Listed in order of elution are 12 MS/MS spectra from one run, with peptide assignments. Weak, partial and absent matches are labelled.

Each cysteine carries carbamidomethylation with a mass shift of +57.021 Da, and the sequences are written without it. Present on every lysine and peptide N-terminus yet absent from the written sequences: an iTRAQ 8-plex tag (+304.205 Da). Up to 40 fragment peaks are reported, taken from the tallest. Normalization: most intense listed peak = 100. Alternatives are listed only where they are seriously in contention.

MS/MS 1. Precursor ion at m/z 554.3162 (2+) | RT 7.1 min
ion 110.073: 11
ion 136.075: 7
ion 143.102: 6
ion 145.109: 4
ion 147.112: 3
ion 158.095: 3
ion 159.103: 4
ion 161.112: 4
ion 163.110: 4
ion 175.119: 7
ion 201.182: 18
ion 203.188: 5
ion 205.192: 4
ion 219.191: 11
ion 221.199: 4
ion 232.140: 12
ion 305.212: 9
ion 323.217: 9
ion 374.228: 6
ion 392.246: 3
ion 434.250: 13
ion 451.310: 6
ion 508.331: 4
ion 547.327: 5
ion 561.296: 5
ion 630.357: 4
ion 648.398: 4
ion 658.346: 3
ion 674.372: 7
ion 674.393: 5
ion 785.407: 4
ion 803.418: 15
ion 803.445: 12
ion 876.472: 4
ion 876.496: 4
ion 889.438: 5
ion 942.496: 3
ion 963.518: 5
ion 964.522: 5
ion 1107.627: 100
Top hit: EITVEGR 75%
Assigned peaks:
158.095 → y1-NH3
175.119 → y1
232.140 → y2
305.212 → tag ion
434.250 → b1
561.296 → y5
648.398 → b3
674.393 → y6
876.496 → b5
1107.627 → p

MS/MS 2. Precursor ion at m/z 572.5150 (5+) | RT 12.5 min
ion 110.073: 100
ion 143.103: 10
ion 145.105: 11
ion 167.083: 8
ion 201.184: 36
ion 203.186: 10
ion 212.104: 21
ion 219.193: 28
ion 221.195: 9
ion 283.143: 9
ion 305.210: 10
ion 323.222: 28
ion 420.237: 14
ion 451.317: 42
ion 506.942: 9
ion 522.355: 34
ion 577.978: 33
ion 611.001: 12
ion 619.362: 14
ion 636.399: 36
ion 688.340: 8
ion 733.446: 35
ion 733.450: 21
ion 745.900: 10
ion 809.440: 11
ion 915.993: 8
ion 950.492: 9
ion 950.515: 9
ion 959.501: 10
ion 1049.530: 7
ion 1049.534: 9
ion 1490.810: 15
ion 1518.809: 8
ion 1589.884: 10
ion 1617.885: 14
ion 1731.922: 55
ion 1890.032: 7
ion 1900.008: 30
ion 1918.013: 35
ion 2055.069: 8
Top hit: no peptide assigned

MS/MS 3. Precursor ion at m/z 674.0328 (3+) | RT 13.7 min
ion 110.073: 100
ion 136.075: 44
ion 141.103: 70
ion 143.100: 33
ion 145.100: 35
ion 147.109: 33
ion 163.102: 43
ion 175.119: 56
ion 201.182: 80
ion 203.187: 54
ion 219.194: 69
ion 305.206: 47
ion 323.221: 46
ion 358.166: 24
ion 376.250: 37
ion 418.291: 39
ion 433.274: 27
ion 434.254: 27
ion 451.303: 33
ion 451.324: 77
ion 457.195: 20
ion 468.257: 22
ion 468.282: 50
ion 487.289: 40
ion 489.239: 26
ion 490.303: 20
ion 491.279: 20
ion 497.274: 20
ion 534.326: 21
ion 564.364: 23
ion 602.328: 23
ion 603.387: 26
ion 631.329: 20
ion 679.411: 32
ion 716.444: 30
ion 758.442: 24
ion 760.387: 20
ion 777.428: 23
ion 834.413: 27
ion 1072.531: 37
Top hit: no reliable match

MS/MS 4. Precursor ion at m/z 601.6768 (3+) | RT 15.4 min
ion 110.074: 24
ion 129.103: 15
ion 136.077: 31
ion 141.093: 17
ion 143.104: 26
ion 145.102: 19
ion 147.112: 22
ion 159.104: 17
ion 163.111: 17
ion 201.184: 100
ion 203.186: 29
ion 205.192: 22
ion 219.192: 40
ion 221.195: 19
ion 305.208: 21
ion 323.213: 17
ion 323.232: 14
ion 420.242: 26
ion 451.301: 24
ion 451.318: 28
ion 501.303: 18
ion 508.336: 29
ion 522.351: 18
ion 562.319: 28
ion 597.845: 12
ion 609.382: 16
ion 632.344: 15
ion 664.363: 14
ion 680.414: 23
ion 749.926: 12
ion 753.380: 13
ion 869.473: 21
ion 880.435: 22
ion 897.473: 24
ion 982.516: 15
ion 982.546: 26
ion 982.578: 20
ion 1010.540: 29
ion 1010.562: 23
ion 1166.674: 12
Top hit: GRYESLLASAK 70%
Assigned peaks:
136.077 → immonium Y
451.318 → y1
501.303 → b2-NH3
522.351 → y2
562.319 → b7^2
597.845 → b8^2
609.382 → y3
632.344 → b9-H2O^2
664.363 → b3-NH3
680.414 → y4
869.473 → a5
880.435 → b5-NH3
897.473 → b5
1010.562 → b6

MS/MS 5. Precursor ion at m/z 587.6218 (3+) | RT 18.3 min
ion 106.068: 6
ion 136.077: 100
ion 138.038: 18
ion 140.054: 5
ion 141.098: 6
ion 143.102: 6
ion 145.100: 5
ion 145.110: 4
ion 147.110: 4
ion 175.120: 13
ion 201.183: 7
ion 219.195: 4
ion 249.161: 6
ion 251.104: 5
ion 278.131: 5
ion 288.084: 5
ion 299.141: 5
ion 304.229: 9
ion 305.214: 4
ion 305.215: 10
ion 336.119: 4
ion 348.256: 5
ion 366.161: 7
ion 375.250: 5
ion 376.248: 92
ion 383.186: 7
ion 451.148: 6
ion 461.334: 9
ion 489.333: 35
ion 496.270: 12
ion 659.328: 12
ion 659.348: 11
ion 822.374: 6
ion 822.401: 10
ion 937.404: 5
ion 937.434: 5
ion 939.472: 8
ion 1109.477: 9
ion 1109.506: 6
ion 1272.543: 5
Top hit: not identified

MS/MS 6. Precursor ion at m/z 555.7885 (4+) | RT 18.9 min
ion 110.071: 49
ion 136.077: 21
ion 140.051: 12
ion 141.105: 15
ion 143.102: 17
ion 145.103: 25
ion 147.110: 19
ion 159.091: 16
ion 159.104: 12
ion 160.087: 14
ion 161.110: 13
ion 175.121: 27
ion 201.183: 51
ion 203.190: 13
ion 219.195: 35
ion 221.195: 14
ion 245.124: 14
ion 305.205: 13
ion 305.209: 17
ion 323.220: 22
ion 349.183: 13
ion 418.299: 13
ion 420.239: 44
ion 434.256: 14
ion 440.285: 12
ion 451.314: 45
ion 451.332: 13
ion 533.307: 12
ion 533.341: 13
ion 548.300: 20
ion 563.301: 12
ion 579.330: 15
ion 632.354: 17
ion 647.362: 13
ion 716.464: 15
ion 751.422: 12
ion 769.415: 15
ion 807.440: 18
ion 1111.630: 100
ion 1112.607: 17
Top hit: DQVLHTGEGPIHAVTWR 60%
Assigned peaks:
110.071 → immonium H
159.091 → immonium W
175.121 → y1
420.239 → b1
548.300 → b2
632.354 → y5
647.362 → b3
769.415 → y6

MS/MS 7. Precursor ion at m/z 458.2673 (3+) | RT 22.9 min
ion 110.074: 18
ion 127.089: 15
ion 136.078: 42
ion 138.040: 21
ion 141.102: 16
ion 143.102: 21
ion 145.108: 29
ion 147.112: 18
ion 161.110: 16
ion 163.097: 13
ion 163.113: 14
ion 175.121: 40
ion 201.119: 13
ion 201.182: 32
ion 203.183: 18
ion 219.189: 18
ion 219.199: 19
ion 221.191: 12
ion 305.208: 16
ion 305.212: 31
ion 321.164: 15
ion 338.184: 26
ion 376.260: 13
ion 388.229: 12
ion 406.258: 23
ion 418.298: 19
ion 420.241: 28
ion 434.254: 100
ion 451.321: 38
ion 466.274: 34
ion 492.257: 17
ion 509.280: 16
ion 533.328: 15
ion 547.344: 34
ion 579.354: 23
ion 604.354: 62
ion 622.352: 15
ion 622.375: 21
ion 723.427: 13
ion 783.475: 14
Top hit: ELFGGGGK 60%
Assigned peaks:
305.212 → tag ion
406.258 → a1
434.254 → b1
451.321 → y1
547.344 → b2
622.375 → y4

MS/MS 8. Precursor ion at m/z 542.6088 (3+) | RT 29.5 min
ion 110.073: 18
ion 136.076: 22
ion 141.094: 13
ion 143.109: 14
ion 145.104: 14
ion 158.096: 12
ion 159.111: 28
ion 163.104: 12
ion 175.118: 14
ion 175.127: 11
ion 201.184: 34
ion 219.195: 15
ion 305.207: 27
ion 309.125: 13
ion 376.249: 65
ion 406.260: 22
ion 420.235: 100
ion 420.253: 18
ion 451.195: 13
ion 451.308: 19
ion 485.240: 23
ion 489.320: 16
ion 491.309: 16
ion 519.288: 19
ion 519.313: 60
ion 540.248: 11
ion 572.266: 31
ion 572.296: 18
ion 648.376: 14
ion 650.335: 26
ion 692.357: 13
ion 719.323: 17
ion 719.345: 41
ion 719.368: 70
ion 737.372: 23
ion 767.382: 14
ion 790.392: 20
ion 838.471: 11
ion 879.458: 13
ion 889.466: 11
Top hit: unknown

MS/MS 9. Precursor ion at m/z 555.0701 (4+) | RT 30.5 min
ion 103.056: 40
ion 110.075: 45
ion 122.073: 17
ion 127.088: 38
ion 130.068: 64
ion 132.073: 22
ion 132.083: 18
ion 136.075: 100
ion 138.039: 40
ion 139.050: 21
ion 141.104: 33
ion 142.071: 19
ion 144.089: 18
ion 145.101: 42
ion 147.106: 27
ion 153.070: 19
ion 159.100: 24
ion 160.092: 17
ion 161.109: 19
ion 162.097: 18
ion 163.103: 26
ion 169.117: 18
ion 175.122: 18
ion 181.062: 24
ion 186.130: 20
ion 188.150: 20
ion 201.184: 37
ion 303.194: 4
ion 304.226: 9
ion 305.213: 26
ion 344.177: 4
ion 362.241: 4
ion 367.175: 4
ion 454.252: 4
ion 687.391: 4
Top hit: not identified

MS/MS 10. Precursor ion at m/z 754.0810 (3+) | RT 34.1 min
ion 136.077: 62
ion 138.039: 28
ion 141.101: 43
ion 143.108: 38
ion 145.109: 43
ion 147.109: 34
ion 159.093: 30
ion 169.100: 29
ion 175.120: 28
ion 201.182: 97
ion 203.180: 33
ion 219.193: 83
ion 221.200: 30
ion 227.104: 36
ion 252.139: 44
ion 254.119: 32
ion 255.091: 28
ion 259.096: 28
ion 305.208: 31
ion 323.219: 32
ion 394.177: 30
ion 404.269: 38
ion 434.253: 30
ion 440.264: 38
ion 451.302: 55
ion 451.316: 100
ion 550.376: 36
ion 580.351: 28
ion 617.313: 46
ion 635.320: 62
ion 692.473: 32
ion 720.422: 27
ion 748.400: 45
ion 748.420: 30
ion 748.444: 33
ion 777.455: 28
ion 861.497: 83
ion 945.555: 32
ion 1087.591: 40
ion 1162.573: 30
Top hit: no confident match

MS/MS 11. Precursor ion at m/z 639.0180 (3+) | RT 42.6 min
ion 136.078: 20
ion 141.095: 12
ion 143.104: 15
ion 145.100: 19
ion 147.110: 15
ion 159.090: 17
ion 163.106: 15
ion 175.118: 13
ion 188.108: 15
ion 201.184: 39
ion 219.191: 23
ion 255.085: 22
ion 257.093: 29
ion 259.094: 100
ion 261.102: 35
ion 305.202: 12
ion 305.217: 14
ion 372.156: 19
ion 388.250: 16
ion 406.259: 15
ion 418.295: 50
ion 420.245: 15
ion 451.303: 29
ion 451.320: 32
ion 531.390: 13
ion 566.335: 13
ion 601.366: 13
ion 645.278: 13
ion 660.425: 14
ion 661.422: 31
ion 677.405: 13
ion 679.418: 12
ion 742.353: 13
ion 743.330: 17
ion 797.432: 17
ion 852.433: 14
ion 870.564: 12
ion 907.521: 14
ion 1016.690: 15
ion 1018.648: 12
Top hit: LDWLNTAPLQFHR 20% / LGGSAGGFGNNEVK 5%
Another sequence also explains some of the peaks.
Assigned peaks (top candidate):
159.090 → immonium W
175.118 → y1
418.295 → b1
797.432 → y6

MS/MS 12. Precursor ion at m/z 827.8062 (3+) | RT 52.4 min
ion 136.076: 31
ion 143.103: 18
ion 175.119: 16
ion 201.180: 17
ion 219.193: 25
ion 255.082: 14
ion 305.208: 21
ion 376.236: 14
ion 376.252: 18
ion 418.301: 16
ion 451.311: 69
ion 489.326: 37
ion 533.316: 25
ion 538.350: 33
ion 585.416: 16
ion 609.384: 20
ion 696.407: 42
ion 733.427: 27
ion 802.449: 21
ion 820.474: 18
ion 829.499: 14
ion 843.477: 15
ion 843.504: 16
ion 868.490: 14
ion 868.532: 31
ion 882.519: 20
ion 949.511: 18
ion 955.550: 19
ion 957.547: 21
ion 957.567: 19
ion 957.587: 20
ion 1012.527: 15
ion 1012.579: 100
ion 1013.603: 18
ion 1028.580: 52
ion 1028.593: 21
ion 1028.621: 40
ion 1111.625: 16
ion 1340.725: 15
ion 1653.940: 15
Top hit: unassigned

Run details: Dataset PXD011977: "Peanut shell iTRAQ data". Sample origin: Arachis hypogaea. Experimental condition: run type: fraction series; material: shell; extract: high-pH reversed-phase peptide fraction; itraq channels: mixed treatment conditions. Proteolytic enzyme: trypsin. Data were collected on TripleTOF 5600.